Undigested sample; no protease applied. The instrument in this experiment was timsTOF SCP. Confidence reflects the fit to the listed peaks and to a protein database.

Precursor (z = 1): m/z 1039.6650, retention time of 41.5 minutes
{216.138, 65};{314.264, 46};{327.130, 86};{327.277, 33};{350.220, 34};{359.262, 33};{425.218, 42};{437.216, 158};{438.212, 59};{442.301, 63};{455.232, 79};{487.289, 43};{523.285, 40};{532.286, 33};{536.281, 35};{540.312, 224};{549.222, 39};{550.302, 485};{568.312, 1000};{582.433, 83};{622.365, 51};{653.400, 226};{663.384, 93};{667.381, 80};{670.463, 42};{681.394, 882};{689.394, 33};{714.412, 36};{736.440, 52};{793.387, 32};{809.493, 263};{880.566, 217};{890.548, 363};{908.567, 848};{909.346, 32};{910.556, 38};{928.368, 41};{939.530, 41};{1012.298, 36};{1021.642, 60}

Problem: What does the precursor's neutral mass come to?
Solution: 1038.658 Da, where the mass equals 1 times (m/z − 1.00728).

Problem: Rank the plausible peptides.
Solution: [Gln->pyro-Glu]-QQSKILKVI
Estimated probability: 99%

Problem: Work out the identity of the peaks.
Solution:
216.138 → internal-SK
327.130 → b3
359.262 → y3
437.216 → b4-18
438.212 → b4-17
442.301 → internal-SKIL
455.232 → b4
540.312 → a5
550.302 → b5-18
568.312 → b5
653.400 → a6
663.384 → b6-18
681.394 → b6
809.493 → b7
880.566 → a8
890.548 → b8-18
908.567 → b8
1021.642 → parent-18

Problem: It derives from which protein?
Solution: Heat shock protein HSP 90-alpha (HSP90AA1, P07900), residues 404 to 412; the same sequence is also encoded elsewhere (other genes: 1).